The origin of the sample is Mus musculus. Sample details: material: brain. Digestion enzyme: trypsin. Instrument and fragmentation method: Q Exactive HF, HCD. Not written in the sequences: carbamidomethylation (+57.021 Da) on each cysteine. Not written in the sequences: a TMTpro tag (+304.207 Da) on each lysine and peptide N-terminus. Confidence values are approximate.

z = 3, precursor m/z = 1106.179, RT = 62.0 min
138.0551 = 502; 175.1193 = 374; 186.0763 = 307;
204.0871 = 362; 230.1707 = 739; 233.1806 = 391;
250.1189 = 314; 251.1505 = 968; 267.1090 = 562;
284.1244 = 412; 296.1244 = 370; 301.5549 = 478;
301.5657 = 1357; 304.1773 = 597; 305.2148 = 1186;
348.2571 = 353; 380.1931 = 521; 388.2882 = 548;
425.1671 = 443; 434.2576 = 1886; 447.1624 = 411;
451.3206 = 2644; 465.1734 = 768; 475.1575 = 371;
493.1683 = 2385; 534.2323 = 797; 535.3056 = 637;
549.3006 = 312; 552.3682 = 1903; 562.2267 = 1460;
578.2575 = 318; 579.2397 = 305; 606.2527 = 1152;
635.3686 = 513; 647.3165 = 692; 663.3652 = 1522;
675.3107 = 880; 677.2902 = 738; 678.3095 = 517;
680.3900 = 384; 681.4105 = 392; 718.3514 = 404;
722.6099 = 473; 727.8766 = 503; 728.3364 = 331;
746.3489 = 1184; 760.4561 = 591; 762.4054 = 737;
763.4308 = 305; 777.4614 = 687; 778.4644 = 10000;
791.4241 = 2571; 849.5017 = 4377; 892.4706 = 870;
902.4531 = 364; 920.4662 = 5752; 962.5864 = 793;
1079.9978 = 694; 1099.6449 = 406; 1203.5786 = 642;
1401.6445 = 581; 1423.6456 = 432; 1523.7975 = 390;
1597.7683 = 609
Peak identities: 451.3206 is y1; 552.3682 is y2; 681.4105 is y3; 778.4644 is y4; 849.5017 is y5; 962.5864 is y6; 1099.6449 is y7; 434.2576 is b1; 535.3056 is b2; 663.3652 is b3; 791.4241 is b4; 920.4662 is b5; 1203.5786 is b8; 760.4561 is y4-H2O; 1523.7975 is y11-H3PO4; 762.4054 is y11-H3PO4²⁺; 902.4531 is b5-H2O; 1401.6445 is b10-H3PO4; 1597.7683 is b12-H3PO4; 635.3686 is a3; 763.4308 is a4; 892.4706 is a5; 251.1505 is int HL; 267.1090 is int EH; 284.1244 is int EPG; 380.1931 is int EHL; 493.1683 is int ES(+79.97)PV; 305.2148 is cleaved tag
Best match: ETQQEPGEES(+79.97)PVPS(+79.97)EEHLAPETK [0.99]
PTMs: phosphorylation on S10 and phosphorylation on S14 | Formula: C123[13C]14H218N30[15N]4O56P2 | Calculated monoisotopic mass: 3315.5082 Da | Intensity explained: 68% | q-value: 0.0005 | From protein: Transforming acidic coiled-coil-containing protein 2 (Tacc2, Q9JJG0) | Organism: Mus musculus | Measured neutral mass: 3315.515 Da